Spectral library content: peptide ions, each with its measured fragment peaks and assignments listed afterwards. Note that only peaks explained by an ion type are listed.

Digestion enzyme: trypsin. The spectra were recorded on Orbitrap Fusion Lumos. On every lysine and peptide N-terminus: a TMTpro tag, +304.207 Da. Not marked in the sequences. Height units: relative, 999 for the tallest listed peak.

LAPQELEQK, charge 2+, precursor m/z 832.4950
picco 305.213 int. 305 "whole tag"
picco 390.303 int. 207 "a1"
picco 418.298 int. 703 "b1"
picco 451.320 int. 300 "y1"
picco 461.343 int. 89 "a2"
picco 489.335 int. 999 "b2"
picco 579.377 int. 261 "y2"
picco 588.335 int. 96 "y7^2+"
picco 597.288 int. 73 "internal PQELE"
picco 690.410 int. 196 "y3-H2O"
picco 708.421 int. 219 "y3"
picco 714.451 int. 79 "b4"
picco 821.502 int. 203 "y4"
picco 823.497 int. 75 "parent-H2O^2+"
picco 823.978 int. 95 "parent-NH3^2+"
picco 843.487 int. 219 "b5"
picco 950.547 int. 153 "y5"
picco 956.572 int. 131 "b6"
picco 1085.609 int. 168 "b7"
picco 1175.657 int. 809 "y7"
picco 1213.682 int. 101 "b8"
picco 1246.696 int. 338 "y8"
Reliability: near certain, 99%

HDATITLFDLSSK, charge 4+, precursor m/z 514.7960
picco 120.081 int. 205 "immonium F"
picco 187.144 int. 58 "internal TI-CO"
picco 201.123 int. 41 "internal LS"
picco 215.139 int. 51 "internal TI"
picco 221.640 int. 51 "b1^2+"
picco 263.102 int. 56 "internal FD"
picco 269.679 int. 46 "y2^2+"
picco 279.153 int. 82 "b2^2+"
picco 305.214 int. 49 "whole tag"
picco 314.672 int. 210 "b3^2+"
picco 356.190 int. 388 "b4-H2O^2+"
picco 365.196 int. 348 "b4^2+"
picco 412.733 int. 110 "b5-H2O^2+"
picco 421.738 int. 88 "b5^2+"
picco 451.319 int. 314 "y1"
picco 463.256 int. 999 "b6-H2O^2+"
picco 472.261 int. 205 "b6^2+"
picco 519.798 int. 77 "b7-H2O^2+"
picco 528.803 int. 56 "b7^2+"
picco 538.351 int. 380 "y2"
picco 557.301 int. 45 "b2"
picco 607.373 int. 18 "y3-H2O"
picco 625.383 int. 270 "y3"
picco 628.337 int. 90 "b3"
picco 659.853 int. 48 "b9^2+"
picco 711.369 int. 83 "b4-H2O"
picco 729.384 int. 126 "b4"
picco 814.473 int. 16 "a5"
picco 842.469 int. 45 "b5"
picco 925.507 int. 39 "b6-H2O"
picco 943.513 int. 31 "b6"
Reliability: near certain, 99%

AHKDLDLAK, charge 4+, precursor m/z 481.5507
picco 257.159 int. 243 "b2^2+"
picco 305.214 int. 382 "whole tag"
picco 354.218 int. 999 "b4^3+"
picco 376.251 int. 303 "b1"
picco 430.254 int. 868 "b6^3+"
picco 451.319 int. 687 "y1"
picco 513.310 int. 55 "b2"
picco 522.356 int. 486 "y2"
picco 530.825 int. 157 "b4^2+"
picco 587.367 int. 65 "b5^2+"
picco 635.440 int. 124 "y3"
picco 644.879 int. 234 "b6^2+"
picco 750.470 int. 64 "y4"
Reliability: near certain, 99%

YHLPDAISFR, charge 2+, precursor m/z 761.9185
picco 305.214 int. 441 "whole tag"
picco 468.278 int. 335 "b1"
picco 501.273 int. 111 "b6^2+"
picco 577.340 int. 117 "a2"
picco 592.324 int. 136 "b8-H2O^2+"
picco 593.340 int. 999 "y5"
picco 605.335 int. 342 "b2"
picco 690.424 int. 138 "a3"
picco 718.420 int. 256 "b3"
picco 805.417 int. 361 "y7"
picco 918.507 int. 157 "y8"
picco 930.497 int. 136 "b5"
picco 1055.564 int. 529 "y9"
picco 1522.832 int. 155 "parent"
Reliability: near certain, 98%

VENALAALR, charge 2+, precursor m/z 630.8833
picco 175.118 int. 622 "y1"
picco 256.165 int. 72 "internal ALA"
picco 271.177 int. 136 "y2-NH3"
picco 288.202 int. 58 "y2"
picco 305.213 int. 184 "whole tag"
picco 315.129 int. 67 "internal ENA"
picco 342.212 int. 146 "y3-NH3"
picco 359.238 int. 143 "y3"
picco 376.287 int. 215 "a1"
picco 404.282 int. 369 "b1"
picco 413.249 int. 70 "y4-NH3"
picco 430.276 int. 93 "y4"
picco 533.326 int. 187 "b2"
picco 543.359 int. 128 "y5"
picco 614.396 int. 149 "y6"
picco 621.877 int. 125 "parent-H2O^2+"
picco 622.371 int. 104 "parent-NH3^2+"
picco 647.365 int. 333 "b3"
picco 690.410 int. 79 "a4"
picco 711.412 int. 93 "y7-NH3"
picco 718.405 int. 999 "b4"
picco 728.439 int. 557 "y7"
picco 803.495 int. 68 "a5"
picco 831.488 int. 433 "b5"
picco 840.454 int. 53 "y8-NH3"
picco 857.479 int. 515 "y8"
picco 902.524 int. 448 "b6"
picco 973.563 int. 571 "b7"
picco 1086.633 int. 123 "b8"
Reliability: near certain, 99%